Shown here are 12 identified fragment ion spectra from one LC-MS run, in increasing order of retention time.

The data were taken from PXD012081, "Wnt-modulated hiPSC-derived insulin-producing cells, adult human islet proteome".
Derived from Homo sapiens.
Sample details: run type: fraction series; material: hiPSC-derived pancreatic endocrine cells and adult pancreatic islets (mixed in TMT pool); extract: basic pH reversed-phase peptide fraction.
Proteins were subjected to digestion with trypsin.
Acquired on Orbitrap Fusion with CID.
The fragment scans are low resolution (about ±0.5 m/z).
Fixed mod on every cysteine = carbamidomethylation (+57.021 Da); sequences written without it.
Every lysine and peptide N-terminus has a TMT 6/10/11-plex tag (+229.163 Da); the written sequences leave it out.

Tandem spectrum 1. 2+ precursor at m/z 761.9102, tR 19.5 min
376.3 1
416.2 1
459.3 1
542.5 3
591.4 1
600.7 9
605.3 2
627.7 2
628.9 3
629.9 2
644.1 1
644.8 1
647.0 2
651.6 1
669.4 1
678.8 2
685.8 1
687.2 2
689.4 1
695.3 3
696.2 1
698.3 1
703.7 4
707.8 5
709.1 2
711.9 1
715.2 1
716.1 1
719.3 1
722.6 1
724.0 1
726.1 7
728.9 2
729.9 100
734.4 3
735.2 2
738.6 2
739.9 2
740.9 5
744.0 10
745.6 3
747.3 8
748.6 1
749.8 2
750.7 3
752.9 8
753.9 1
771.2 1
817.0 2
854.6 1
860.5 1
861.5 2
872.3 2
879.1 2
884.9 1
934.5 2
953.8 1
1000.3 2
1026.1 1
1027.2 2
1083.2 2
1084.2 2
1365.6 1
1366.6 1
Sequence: AGCSPAVQM[Oxidation]K
ID confidence: 0.90
Fragment annotation:
376.3 1 ?
416.2 1 ?
459.3 1 ?
542.5 3 ?
591.4 1 ?
600.7 9 ?
605.3 2 ?
627.7 2 ?
628.9 3 ?
629.9 2 ?
644.1 1 ?
644.8 1 ?
647.0 2 ?
651.6 1 ?
669.4 1 ?
678.8 2 ?
685.8 1 ?
687.2 2 ?
689.4 1 ?
695.3 3 ?
696.2 1 ?
698.3 1 ?
703.7 4 ?
707.8 5 ?
709.1 2 ?
711.9 1 ?
715.2 1 ?
716.1 1 ?
719.3 1 ?
722.6 1 ?
724.0 1 ?
726.1 7 ?
728.9 2 ?
729.9 100 ?
734.4 3 ?
735.2 2 ?
738.6 2 ?
739.9 2 ?
740.9 5 ?
744.0 10 ?
745.6 3 ?
747.3 8 ?
748.6 1 ?
749.8 2 ?
750.7 3 ?
752.9 8 parent-H2O++
753.9 1 ?
771.2 1 ?
817.0 2 ?
854.6 1 ?
860.5 1 ?
861.5 2 ?
872.3 2 ?
879.1 2 ?
884.9 1 ?
934.5 2 ?
953.8 1 ?
1000.3 2 ?
1026.1 1 ?
1027.2 2 ?
1083.2 2 ?
1084.2 2 ?
1365.6 1 ?
1366.6 1 ?

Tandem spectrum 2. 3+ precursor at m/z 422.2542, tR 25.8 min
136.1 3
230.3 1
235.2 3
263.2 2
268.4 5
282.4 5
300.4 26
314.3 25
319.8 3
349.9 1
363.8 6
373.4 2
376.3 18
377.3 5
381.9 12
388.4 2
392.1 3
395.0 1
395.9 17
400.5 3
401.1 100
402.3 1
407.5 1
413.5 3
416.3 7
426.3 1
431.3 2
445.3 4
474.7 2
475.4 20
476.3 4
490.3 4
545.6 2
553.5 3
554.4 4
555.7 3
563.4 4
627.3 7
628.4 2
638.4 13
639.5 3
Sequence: FHLVVHQR
ID confidence: 0.95
Fragment annotation:
136.1 3 ?
230.3 1 ?
235.2 3 ?
263.2 2 ?
268.4 5 ?
282.4 5 ?
300.4 26 ?
314.3 25 b3++
319.8 3 y5++
349.9 1 ?
363.8 6 b4++
373.4 2 ?
376.3 18 y6++
377.3 5 ?
381.9 12 ?
388.4 2 ?
392.1 3 ?
395.0 1 ?
395.9 17 ?
400.5 3 ?
401.1 100 ?
402.3 1 ?
407.5 1 ?
413.5 3 b5++
416.3 7 ?
426.3 1 ?
431.3 2 ?
445.3 4 ?
474.7 2 ?
475.4 20 ?
476.3 4 ?
490.3 4 ?
545.6 2 ?
553.5 3 ?
554.4 4 ?
555.7 3 ?
563.4 4 ?
627.3 7 b3
628.4 2 b3 13C
638.4 13 y5
639.5 3 y5 13C

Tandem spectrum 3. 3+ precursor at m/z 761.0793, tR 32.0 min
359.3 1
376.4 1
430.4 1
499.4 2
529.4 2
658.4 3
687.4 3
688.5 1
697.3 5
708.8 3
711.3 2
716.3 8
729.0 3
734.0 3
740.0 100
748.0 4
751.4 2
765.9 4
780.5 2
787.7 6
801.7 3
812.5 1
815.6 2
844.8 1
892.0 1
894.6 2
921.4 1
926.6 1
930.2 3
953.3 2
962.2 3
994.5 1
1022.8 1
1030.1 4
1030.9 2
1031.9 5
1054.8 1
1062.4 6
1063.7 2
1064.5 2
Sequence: EAVEEPSSKDVM[Oxidation]EK
ID confidence: 0.90
Fragment annotation:
359.3 1 ?
376.4 1 ?
430.4 1 ?
499.4 2 ?
529.4 2 ?
658.4 3 b4
687.4 3 ?
688.5 1 ?
697.3 5 ?
708.8 3 ?
711.3 2 ?
716.3 8 ?
729.0 3 ?
734.0 3 ?
740.0 100 ?
748.0 4 y9++
751.4 2 ?
765.9 4 b10++
780.5 2 ?
787.7 6 ?
801.7 3 ?
812.5 1 ?
815.6 2 b11++
844.8 1 ?
892.0 1 ?
894.6 2 ?
921.4 1 ?
926.6 1 ?
930.2 3 ?
953.3 2 ?
962.2 3 y13++
994.5 1 ?
1022.8 1 ?
1030.1 4 ?
1030.9 2 ?
1031.9 5 ?
1054.8 1 ?
1062.4 6 ?
1063.7 2 ?
1064.5 2 ?

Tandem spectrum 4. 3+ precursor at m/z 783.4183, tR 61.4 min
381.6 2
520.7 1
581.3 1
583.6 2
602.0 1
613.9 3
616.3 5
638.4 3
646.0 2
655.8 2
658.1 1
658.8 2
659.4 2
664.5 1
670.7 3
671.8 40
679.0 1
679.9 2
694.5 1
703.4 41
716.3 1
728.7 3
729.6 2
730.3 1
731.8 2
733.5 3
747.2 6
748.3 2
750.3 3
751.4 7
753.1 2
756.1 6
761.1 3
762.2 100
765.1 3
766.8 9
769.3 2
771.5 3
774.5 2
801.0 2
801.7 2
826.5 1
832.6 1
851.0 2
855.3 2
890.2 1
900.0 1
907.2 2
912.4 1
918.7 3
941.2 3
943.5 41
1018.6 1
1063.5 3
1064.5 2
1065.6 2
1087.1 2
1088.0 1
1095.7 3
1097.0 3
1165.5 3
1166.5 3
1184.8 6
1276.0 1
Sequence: LQM[Oxidation]EKGEDPVPTCLTR
ID confidence: 0.90
Fragment annotation:
381.6 2 ?
520.7 1 ?
581.3 1 ?
583.6 2 ?
602.0 1 ?
613.9 3 ?
616.3 5 ?
638.4 3 ?
646.0 2 b7++
655.8 2 ?
658.1 1 ?
658.8 2 ?
659.4 2 ?
664.5 1 ?
670.7 3 ?
671.8 40 ?
679.0 1 ?
679.9 2 ?
694.5 1 ?
703.4 41 b8++
716.3 1 ?
728.7 3 ?
729.6 2 ?
730.3 1 ?
731.8 2 ?
733.5 3 ?
747.2 6 ?
748.3 2 ?
750.3 3 ?
751.4 7 ?
753.1 2 ?
756.1 6 ?
761.1 3 ?
762.2 100 ?
765.1 3 ?
766.8 9 ?
769.3 2 ?
771.5 3 ?
774.5 2 ?
801.0 2 ?
801.7 2 ?
826.5 1 ?
832.6 1 ?
851.0 2 ?
855.3 2 ?
890.2 1 ?
900.0 1 ?
907.2 2 ?
912.4 1 ?
918.7 3 ?
941.2 3 ?
943.5 41 y8
1018.6 1 ?
1063.5 3 ?
1064.5 2 ?
1065.6 2 ?
1087.1 2 ?
1088.0 1 ?
1095.7 3 ?
1097.0 3 ?
1165.5 3 ?
1166.5 3 ?
1184.8 6 ?
1276.0 1 ?

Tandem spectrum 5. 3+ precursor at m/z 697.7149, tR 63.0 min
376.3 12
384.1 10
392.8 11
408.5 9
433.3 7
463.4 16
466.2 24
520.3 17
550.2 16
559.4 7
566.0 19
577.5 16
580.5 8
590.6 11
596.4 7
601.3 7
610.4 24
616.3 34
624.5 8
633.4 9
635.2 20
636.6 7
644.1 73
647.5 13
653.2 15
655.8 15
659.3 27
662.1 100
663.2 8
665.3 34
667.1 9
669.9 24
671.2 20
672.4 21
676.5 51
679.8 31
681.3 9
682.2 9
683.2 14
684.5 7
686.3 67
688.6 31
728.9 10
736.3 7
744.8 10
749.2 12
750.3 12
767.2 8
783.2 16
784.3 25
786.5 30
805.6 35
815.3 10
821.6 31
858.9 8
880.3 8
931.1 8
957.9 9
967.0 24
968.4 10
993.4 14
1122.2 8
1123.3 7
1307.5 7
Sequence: HDVDALLWQPHSSK
ID confidence: 0.90
Fragment annotation:
376.3 12 y1
384.1 10 b5++
392.8 11 y5++
408.5 9 ?
433.3 7 ?
463.4 16 y2
466.2 24 y10+++
520.3 17 ?
550.2 16 y3
559.4 7 ?
566.0 19 ?
577.5 16 ?
580.5 8 ?
590.6 11 b8++
596.4 7 ?
601.3 7 ?
610.4 24 ?
616.3 34 ?
624.5 8 ?
633.4 9 ?
635.2 20 ?
636.6 7 ?
644.1 73 ?
647.5 13 ?
653.2 15 ?
655.8 15 ?
659.3 27 ?
662.1 100 ?
663.2 8 ?
665.3 34 ?
667.1 9 ?
669.9 24 ?
671.2 20 ?
672.4 21 ?
676.5 51 ?
679.8 31 ?
681.3 9 ?
682.2 9 ?
683.2 14 ?
684.5 7 ?
686.3 67 ?
688.6 31 ?
728.9 10 ?
736.3 7 ?
744.8 10 ?
749.2 12 b5-H2O
750.3 12 ?
767.2 8 b5
783.2 16 ?
784.3 25 y5
786.5 30 ?
805.6 35 y12++
815.3 10 b12++
821.6 31 ?
858.9 8 b13++
880.3 8 b6
931.1 8 ?
957.9 9 ?
967.0 24 ?
968.4 10 ?
993.4 14 b7
1122.2 8 ?
1123.3 7 ?
1307.5 7 ?

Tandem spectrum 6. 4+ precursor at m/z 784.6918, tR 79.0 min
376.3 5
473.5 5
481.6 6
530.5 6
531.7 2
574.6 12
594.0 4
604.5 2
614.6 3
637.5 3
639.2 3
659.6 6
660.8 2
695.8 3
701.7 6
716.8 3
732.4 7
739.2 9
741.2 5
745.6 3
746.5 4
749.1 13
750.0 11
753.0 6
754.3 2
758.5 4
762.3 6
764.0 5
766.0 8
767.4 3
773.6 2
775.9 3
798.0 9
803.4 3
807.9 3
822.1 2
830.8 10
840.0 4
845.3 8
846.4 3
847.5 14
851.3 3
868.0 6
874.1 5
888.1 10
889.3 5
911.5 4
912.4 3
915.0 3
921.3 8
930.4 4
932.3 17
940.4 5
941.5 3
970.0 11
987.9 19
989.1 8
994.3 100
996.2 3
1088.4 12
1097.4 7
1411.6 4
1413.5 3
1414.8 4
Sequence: IEENSLKEEESIEGEKEVK
ID confidence: 0.99
Fragment annotation:
376.3 5 y1
473.5 5 ?
481.6 6 ?
530.5 6 ?
531.7 2 ?
574.6 12 y6++
594.0 4 ?
604.5 2 y3
614.6 3 ?
637.5 3 ?
639.2 3 ?
659.6 6 ?
660.8 2 ?
695.8 3 ?
701.7 6 ?
716.8 3 ?
732.4 7 ?
739.2 9 y9++
741.2 5 ?
745.6 3 ?
746.5 4 ?
749.1 13 ?
750.0 11 ?
753.0 6 ?
754.3 2 ?
758.5 4 ?
762.3 6 ?
764.0 5 ?
766.0 8 b9++
767.4 3 ?
773.6 2 ?
775.9 3 ?
798.0 9 ?
803.4 3 y10++
807.9 3 ?
822.1 2 ?
830.8 10 b10++
840.0 4 ?
845.3 8 ?
846.4 3 ?
847.5 14 ?
851.3 3 ?
868.0 6 y11++
874.1 5 b11++
888.1 10 b17+++
889.3 5 ?
911.5 4 ?
912.4 3 ?
915.0 3 ?
921.3 8 b18+++ or b12-H2O++
930.4 4 ?
932.3 17 y18+++ or y12++
940.4 5 ?
941.5 3 ?
970.0 11 ?
987.9 19 ?
989.1 8 ?
994.3 100 ?
996.2 3 ?
1088.4 12 b15++
1097.4 7 ?
1411.6 4 ?
1413.5 3 ?
1414.8 4 ?

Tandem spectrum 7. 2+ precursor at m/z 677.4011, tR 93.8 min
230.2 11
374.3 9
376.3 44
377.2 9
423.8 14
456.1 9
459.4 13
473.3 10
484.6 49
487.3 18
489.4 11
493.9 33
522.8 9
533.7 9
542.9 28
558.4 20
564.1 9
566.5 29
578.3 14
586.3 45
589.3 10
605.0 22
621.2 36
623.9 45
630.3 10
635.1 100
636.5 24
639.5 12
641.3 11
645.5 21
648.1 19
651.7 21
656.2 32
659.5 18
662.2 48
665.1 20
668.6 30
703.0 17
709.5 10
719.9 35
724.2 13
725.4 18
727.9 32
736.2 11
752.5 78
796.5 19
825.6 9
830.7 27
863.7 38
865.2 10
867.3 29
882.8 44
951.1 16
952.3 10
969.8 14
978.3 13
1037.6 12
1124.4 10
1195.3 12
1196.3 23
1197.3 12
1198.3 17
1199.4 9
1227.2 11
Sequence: SGIACFLK
ID confidence: 0.90
Fragment annotation:
230.2 11 ?
374.3 9 b2
376.3 44 y1
377.2 9 y1 13C
423.8 14 ?
456.1 9 ?
459.4 13 a3
473.3 10 ?
484.6 49 ?
487.3 18 b3
489.4 11 y2
493.9 33 ?
522.8 9 ?
533.7 9 ?
542.9 28 ?
558.4 20 b4
564.1 9 ?
566.5 29 ?
578.3 14 ?
586.3 45 ?
589.3 10 ?
605.0 22 ?
621.2 36 ?
623.9 45 ?
630.3 10 ?
635.1 100 ?
636.5 24 y3
639.5 12 ?
641.3 11 ?
645.5 21 ?
648.1 19 ?
651.7 21 ?
656.2 32 ?
659.5 18 ?
662.2 48 ?
665.1 20 ?
668.6 30 parent-H2O++
703.0 17 ?
709.5 10 ?
719.9 35 ?
724.2 13 ?
725.4 18 ?
727.9 32 ?
736.2 11 ?
752.5 78 ?
796.5 19 y4
825.6 9 ?
830.7 27 ?
863.7 38 ?
865.2 10 ?
867.3 29 ?
882.8 44 ?
951.1 16 ?
952.3 10 ?
969.8 14 ?
978.3 13 ?
1037.6 12 y7
1124.4 10 ?
1195.3 12 ?
1196.3 23 ?
1197.3 12 ?
1198.3 17 ?
1199.4 9 ?
1227.2 11 ?

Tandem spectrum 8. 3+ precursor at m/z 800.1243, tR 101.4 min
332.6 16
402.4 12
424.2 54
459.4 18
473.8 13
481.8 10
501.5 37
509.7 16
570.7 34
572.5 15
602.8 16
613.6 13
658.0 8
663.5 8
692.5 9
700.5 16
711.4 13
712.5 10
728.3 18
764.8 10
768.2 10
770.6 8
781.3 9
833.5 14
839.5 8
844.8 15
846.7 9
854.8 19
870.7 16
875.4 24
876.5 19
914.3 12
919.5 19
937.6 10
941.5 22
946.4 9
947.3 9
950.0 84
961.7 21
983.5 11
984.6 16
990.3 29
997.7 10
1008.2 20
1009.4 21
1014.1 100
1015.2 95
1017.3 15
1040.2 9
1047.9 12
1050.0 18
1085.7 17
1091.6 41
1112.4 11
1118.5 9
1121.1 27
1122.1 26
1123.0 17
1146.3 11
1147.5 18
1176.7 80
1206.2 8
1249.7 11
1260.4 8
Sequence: ATVPLQSNVIEAAPDMKR
ID confidence: 0.99
Fragment annotation:
332.6 16 ?
402.4 12 b2
424.2 54 ?
459.4 18 ?
473.8 13 y6++
481.8 10 ?
501.5 37 b3
509.7 16 ?
570.7 34 b9++
572.5 15 ?
602.8 16 ?
613.6 13 ?
658.0 8 ?
663.5 8 y3
692.5 9 ?
700.5 16 ?
711.4 13 b5
712.5 10 ?
728.3 18 ?
764.8 10 ?
768.2 10 ?
770.6 8 ?
781.3 9 ?
833.5 14 ?
839.5 8 b6
844.8 15 y13++
846.7 9 ?
854.8 19 ?
870.7 16 ?
875.4 24 y5
876.5 19 ?
914.3 12 ?
919.5 19 ?
937.6 10 ?
941.5 22 ?
946.4 9 y6
947.3 9 ?
950.0 84 y15++
961.7 21 ?
983.5 11 ?
984.6 16 ?
990.3 29 ?
997.7 10 ?
1008.2 20 ?
1009.4 21 ?
1014.1 100 ?
1015.2 95 ?
1017.3 15 ?
1040.2 9 ?
1047.9 12 ?
1050.0 18 y17++
1085.7 17 ?
1091.6 41 ?
1112.4 11 ?
1118.5 9 ?
1121.1 27 ?
1122.1 26 ?
1123.0 17 ?
1146.3 11 ?
1147.5 18 ?
1176.7 80 ?
1206.2 8 ?
1249.7 11 ?
1260.4 8 ?

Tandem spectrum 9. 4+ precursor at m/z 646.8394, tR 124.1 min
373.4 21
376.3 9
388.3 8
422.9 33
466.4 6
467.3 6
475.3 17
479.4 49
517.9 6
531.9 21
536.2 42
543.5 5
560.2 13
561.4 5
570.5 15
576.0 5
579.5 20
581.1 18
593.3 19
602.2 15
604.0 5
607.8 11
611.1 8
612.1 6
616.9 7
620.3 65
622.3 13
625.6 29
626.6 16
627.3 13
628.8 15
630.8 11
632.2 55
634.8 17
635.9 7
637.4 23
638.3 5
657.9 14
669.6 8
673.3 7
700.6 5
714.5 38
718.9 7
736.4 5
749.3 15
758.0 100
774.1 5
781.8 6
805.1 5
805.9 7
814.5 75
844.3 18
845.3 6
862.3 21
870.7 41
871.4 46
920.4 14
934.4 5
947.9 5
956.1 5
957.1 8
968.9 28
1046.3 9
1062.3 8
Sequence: ASPYPVILSLENHCTLEQQR
ID confidence: 0.99
Fragment annotation:
373.4 21 ?
376.3 9 ?
388.3 8 b2
422.9 33 b6++
466.4 6 ?
467.3 6 b3-H2O
475.3 17 ?
479.4 49 b7++
517.9 6 ?
531.9 21 ?
536.2 42 y8++ or b8++
543.5 5 ?
560.2 13 y4
561.4 5 y4 13C
570.5 15 ?
576.0 5 ?
579.5 20 ?
581.1 18 y14+++
593.3 19 y9++
602.2 15 ?
604.0 5 ?
607.8 11 ?
611.1 8 ?
612.1 6 ?
616.9 7 ?
620.3 65 ?
622.3 13 ?
625.6 29 ?
626.6 16 ?
627.3 13 ?
628.8 15 ?
630.8 11 ?
632.2 55 ?
634.8 17 ?
635.9 7 ?
637.4 23 ?
638.3 5 ?
657.9 14 y10++
669.6 8 ?
673.3 7 y5
700.6 5 b11++
714.5 38 y11++
718.9 7 ?
736.4 5 ?
749.3 15 ?
758.0 100 y12++
774.1 5 ?
781.8 6 ?
805.1 5 ?
805.9 7 ?
814.5 75 y13++
844.3 18 b6
845.3 6 b6 13C
862.3 21 ?
870.7 41 ?
871.4 46 y14++
920.4 14 y15++
934.4 5 y7
947.9 5 ?
956.1 5 ?
957.1 8 ?
968.9 28 y16++
1046.3 9 ?
1062.3 8 ?

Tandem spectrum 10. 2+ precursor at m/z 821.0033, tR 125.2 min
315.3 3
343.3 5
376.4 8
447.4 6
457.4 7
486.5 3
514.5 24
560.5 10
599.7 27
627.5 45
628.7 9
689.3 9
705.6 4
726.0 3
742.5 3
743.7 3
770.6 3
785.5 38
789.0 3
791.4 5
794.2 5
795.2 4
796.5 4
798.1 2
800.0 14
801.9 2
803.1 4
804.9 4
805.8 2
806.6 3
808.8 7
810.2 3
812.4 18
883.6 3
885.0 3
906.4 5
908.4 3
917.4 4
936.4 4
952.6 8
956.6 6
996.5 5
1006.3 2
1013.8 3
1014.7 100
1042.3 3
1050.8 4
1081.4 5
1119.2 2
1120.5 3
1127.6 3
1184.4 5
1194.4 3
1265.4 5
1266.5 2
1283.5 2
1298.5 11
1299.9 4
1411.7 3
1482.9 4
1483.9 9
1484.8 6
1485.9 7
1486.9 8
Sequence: INGIPVEELAK
ID confidence: 0.99
Fragment annotation:
315.3 3 a1
343.3 5 b1
376.4 8 y1
447.4 6 y2
457.4 7 b2
486.5 3 a3
514.5 24 b3
560.5 10 y3
599.7 27 ?
627.5 45 b4
628.7 9 ?
689.3 9 ?
705.6 4 ?
726.0 3 ?
742.5 3 ?
743.7 3 ?
770.6 3 ?
785.5 38 ?
789.0 3 ?
791.4 5 ?
794.2 5 ?
795.2 4 ?
796.5 4 ?
798.1 2 ?
800.0 14 ?
801.9 2 ?
803.1 4 ?
804.9 4 ?
805.8 2 ?
806.6 3 b6-NH3
808.8 7 ?
810.2 3 ?
812.4 18 parent-H2O++
883.6 3 ?
885.0 3 ?
906.4 5 ?
908.4 3 ?
917.4 4 ?
936.4 4 ?
952.6 8 b7
956.6 6 ?
996.5 5 ?
1006.3 2 ?
1013.8 3 ?
1014.7 100 y7
1042.3 3 ?
1050.8 4 ?
1081.4 5 ?
1119.2 2 ?
1120.5 3 ?
1127.6 3 ?
1184.4 5 ?
1194.4 3 ?
1265.4 5 ?
1266.5 2 ?
1283.5 2 ?
1298.5 11 ?
1299.9 4 ?
1411.7 3 ?
1482.9 4 ?
1483.9 9 ?
1484.8 6 ?
1485.9 7 ?
1486.9 8 ?

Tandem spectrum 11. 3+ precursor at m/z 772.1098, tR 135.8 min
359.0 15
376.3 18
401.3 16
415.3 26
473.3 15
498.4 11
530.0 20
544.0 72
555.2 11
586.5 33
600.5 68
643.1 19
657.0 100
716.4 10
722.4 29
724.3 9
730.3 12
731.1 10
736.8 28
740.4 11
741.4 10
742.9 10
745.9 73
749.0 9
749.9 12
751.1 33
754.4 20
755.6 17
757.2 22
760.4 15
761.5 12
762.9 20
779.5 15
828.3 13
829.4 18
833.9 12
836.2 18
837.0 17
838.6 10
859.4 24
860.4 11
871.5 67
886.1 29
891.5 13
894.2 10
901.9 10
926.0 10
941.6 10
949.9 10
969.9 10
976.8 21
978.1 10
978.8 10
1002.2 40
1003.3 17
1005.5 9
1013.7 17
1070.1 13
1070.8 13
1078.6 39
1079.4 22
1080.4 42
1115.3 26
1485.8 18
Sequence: EKLPCILMNNVQQLR
ID confidence: 0.99
Fragment annotation:
359.0 15 b1
376.3 18 ?
401.3 16 ?
415.3 26 b3++
473.3 15 ?
498.4 11 ?
530.0 20 ?
544.0 72 y4
555.2 11 ?
586.5 33 ?
600.5 68 b6++
643.1 19 y5
657.0 100 b7++
716.4 10 b2
722.4 29 b8++
724.3 9 ?
730.3 12 ?
731.1 10 ?
736.8 28 ?
740.4 11 ?
741.4 10 ?
742.9 10 ?
745.9 73 ?
749.0 9 ?
749.9 12 ?
751.1 33 ?
754.4 20 ?
755.6 17 ?
757.2 22 y6
760.4 15 ?
761.5 12 ?
762.9 20 ?
779.5 15 b9++
828.3 13 ?
829.4 18 b3
833.9 12 ?
836.2 18 b10++
837.0 17 ?
838.6 10 ?
859.4 24 ?
860.4 11 ?
871.5 67 ?
886.1 29 b11++
891.5 13 ?
894.2 10 ?
901.9 10 ?
926.0 10 ?
941.6 10 ?
949.9 10 b12++
969.9 10 ?
976.8 21 ?
978.1 10 ?
978.8 10 y14++
1002.2 40 y8
1003.3 17 y8 13C
1005.5 9 ?
1013.7 17 b13++
1070.1 13 ?
1070.8 13 b14++
1078.6 39 ?
1079.4 22 ?
1080.4 42 ?
1115.3 26 y9
1485.8 18 ?

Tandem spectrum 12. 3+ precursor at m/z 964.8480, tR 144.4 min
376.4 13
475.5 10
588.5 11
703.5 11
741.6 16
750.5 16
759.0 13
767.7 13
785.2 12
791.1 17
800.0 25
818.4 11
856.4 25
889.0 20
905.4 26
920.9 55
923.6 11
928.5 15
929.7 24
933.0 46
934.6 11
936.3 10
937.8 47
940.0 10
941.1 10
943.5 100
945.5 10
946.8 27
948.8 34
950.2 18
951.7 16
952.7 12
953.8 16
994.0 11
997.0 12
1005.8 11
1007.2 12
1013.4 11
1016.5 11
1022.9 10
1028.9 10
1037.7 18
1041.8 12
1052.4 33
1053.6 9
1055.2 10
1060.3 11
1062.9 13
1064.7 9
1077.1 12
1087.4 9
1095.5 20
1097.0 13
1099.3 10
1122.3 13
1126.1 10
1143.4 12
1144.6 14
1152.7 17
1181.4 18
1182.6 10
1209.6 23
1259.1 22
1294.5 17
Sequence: KM[Oxidation]DQGNYTSVLEFSDDIVK
ID confidence: 0.99
Fragment annotation:
376.4 13 ?
475.5 10 ?
588.5 11 y3
703.5 11 y4
741.6 16 ?
750.5 16 b9++
759.0 13 ?
767.7 13 ?
785.2 12 ?
791.1 17 ?
800.0 25 b10++
818.4 11 y5
856.4 25 b11++
889.0 20 ?
905.4 26 y6
920.9 55 b12++
923.6 11 ?
928.5 15 ?
929.7 24 ?
933.0 46 ?
934.6 11 ?
936.3 10 ?
937.8 47 ?
940.0 10 ?
941.1 10 ?
943.5 100 ?
945.5 10 ?
946.8 27 ?
948.8 34 ?
950.2 18 ?
951.7 16 ?
952.7 12 ?
953.8 16 ?
994.0 11 ?
997.0 12 ?
1005.8 11 ?
1007.2 12 ?
1013.4 11 ?
1016.5 11 b5-H2O
1022.9 10 ?
1028.9 10 ?
1037.7 18 ?
1041.8 12 ?
1052.4 33 y7
1053.6 9 y7 13C
1055.2 10 ?
1060.3 11 ?
1062.9 13 ?
1064.7 9 ?
1077.1 12 ?
1087.4 9 ?
1095.5 20 b15++
1097.0 13 ?
1099.3 10 ?
1122.3 13 ?
1126.1 10 ?
1143.4 12 ?
1144.6 14 ?
1152.7 17 ?
1181.4 18 y8
1182.6 10 ?
1209.6 23 b17++
1259.1 22 b18++
1294.5 17 y9 or b7-NH3